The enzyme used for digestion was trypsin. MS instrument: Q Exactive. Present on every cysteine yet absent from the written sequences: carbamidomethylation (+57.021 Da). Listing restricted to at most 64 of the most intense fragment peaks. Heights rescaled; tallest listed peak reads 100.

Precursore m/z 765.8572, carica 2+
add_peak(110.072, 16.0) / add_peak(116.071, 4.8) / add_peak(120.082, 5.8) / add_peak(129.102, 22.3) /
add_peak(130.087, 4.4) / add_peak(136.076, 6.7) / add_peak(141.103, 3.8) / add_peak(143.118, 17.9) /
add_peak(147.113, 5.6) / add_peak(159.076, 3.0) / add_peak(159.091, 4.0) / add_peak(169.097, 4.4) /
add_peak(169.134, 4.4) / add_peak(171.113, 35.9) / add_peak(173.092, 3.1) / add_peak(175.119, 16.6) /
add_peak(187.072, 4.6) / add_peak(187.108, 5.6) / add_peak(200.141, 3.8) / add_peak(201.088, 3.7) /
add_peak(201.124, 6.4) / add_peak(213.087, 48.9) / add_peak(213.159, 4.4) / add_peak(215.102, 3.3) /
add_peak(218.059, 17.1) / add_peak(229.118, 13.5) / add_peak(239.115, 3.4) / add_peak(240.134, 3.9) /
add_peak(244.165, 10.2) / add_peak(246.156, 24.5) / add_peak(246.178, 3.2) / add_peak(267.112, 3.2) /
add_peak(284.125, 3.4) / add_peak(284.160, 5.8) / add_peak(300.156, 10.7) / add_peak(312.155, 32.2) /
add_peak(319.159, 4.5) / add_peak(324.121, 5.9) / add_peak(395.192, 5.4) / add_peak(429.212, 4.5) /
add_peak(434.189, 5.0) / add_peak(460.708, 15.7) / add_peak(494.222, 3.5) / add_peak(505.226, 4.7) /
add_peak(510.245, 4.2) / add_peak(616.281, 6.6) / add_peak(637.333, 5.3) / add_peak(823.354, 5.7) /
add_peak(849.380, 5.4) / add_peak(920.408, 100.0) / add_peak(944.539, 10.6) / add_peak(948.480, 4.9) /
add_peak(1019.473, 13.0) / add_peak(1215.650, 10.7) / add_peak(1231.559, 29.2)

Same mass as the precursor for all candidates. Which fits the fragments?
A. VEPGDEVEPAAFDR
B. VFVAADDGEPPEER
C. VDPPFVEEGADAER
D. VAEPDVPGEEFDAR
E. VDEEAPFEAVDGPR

The answer is D.

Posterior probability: 0.99
Marked peaks: 920.41: y8; 213.09: int(PD); 171.11: b2; 312.16: int(PDV); 1231.56: y11; 246.16: y2; 143.12: a2; 175.12: y1; 460.71: y8²⁺; 1019.47: y9; 300.16: b3; 616.28: y11²⁺; 120.08: immonium F; 823.35: y7; 187.11: int(DV-CO); 187.07: int(GE); 510.25: y9²⁺; 201.09: int(AE); 494.22: b5-H2O; 284.13: int(PGE); 215.10: int(DV); 173.09: int(AE-CO); 159.08: int(GE-CO)